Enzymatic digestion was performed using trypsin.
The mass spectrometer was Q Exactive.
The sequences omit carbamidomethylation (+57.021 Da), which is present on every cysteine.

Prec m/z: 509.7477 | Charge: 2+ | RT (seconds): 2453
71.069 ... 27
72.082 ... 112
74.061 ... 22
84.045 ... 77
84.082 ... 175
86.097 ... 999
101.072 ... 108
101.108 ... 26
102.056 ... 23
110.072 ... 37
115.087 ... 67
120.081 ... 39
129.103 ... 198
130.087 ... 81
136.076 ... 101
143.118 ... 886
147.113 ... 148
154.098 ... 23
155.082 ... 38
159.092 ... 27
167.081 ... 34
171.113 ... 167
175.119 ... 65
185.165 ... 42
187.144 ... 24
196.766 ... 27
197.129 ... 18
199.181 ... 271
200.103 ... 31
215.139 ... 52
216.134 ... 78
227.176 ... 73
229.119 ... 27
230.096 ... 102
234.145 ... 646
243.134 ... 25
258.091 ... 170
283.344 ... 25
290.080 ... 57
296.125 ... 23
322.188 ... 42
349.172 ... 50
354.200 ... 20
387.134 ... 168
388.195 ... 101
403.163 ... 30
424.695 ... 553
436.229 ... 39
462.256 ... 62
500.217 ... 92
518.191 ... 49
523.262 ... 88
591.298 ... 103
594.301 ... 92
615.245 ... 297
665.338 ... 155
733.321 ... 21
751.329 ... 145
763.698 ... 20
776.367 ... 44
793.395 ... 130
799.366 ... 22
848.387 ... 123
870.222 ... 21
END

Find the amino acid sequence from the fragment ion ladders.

From precursor m/z 509.7477 and charge 2+, the neutral mass comes to 1017.481 Da.

y ladder from the C-terminus, baseline water + proton = 19.018:
y1 147.113: +128.095 = K
y2 234.145: +87.032 = S
y3 349.172: +115.027 = D
y4 462.256: +113.084 = L/I
y5 591.298: +129.042 = E
y6 751.329: +160.031 = C(+57.02)
y7 848.387: +97.058 = P
Step from the last y ion to MH+: 170.10 = a mass that would fit A + V, or G + L/I

Together the steps give [170.10]PCELDSK, with each open stretch written as its mass. Leu and Ile weigh the same, so both are written L.

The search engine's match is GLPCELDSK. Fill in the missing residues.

170.10 = GL (calculated 170.106)
Calculated mass 1017.480 Da; observed 1017.481 Da.

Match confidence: 99%
Fragment assignments: 84.045 E-H2O immonium | 84.082 K-NH3 immonium | 86.097 L/I immonium | 101.108 K immonium | 102.056 E immonium | 129.103 y(1)-H2O | 130.087 y(1)-NH3 | 143.118 a(2) | 147.113 y(1) | 171.113 b(2) | 215.139 EL-CO internal | 216.134 y(2)-H2O | 229.119 LD internal | 230.096 PC-CO internal | 234.145 y(2) | 243.134 EL internal | 258.091 PC internal | 290.080 CE internal | 349.172 y(3) | 387.134 PCE internal | 403.163 CEL internal | 424.695 y(7)++ | 462.256 y(4) | 500.217 LPCE internal | 518.191 CELD internal | 591.298 y(5) | 615.245 PCELD internal | 733.321 y(6)-H2O | 751.329 y(6) | 848.387 y(7)